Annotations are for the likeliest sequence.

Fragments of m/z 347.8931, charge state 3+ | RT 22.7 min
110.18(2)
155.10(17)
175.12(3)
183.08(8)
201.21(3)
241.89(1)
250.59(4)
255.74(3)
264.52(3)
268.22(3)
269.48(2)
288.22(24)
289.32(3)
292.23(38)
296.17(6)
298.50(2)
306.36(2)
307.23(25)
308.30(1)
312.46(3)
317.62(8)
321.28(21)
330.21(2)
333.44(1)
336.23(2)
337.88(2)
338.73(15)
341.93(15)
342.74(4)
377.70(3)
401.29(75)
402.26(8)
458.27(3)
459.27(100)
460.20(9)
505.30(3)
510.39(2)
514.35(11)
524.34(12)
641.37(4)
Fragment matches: y1 +R (175.12); y2 +L (288.22); y3 +L (401.29); y3^2 (201.21); y4 +I (514.35); b4 (641.37); b4^2 (321.28); b5^2 +L (377.70); precursor-H2O^3 (341.93); y3 iso1 (402.26)
Best match: [TMT6plex]-SNPILLR
Estimated confidence: 99%
Chemical formula: C44[13C]4H85N12[15N]O12; Matched intensity: 37%; Backbone bonds with an ion: 4 of 6; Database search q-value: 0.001; Species: Mus musculus

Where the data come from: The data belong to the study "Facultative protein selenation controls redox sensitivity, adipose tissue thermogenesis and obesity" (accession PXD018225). Species: Mus musculus. Proteins were digested with trypsin. Tandem mass spectra were obtained on LTQ Orbitrap Velos by means of CID fragmentation. Expect fragment mass errors of up to 0.5 m/z.